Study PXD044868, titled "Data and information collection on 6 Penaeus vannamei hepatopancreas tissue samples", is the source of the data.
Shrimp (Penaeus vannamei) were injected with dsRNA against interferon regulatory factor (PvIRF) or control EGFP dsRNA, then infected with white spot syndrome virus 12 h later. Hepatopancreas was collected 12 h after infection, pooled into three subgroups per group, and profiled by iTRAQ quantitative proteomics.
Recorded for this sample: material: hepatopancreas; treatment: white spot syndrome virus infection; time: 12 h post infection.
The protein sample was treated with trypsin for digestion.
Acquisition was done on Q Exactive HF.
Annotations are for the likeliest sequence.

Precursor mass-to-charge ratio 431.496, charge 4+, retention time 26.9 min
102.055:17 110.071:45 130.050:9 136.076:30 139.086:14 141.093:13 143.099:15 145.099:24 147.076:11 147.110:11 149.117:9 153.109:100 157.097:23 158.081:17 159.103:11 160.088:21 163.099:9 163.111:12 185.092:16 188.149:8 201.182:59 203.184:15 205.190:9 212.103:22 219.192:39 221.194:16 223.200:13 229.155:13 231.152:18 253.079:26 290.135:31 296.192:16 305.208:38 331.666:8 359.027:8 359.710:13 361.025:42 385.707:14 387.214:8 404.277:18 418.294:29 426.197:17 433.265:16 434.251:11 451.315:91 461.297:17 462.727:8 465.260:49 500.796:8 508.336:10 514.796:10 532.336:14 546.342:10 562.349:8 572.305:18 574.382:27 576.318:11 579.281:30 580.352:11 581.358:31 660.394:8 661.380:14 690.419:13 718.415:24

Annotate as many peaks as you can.
451.315 → y_1
580.352 → y_2
418.294 → b_1
581.358 → b_2
718.415 → b_3
359.710 → b_3^2
465.260 → b_5^2
514.796 → b_6^2
572.305 → b_7^2
562.349 → y_2-H2O
690.419 → a_3
426.197 → int(PNVD)
102.055 → immonium E
110.071 → immonium H
136.076 → immonium Y
305.208 → intact tag

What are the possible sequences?
[iTRAQ8plex]-IYHPNVDEK[iTRAQ8plex] [99%]

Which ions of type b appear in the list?
b1, b2, b3, b5, b6 and b7.

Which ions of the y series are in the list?
y1 and y2.

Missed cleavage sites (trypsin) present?
No, none.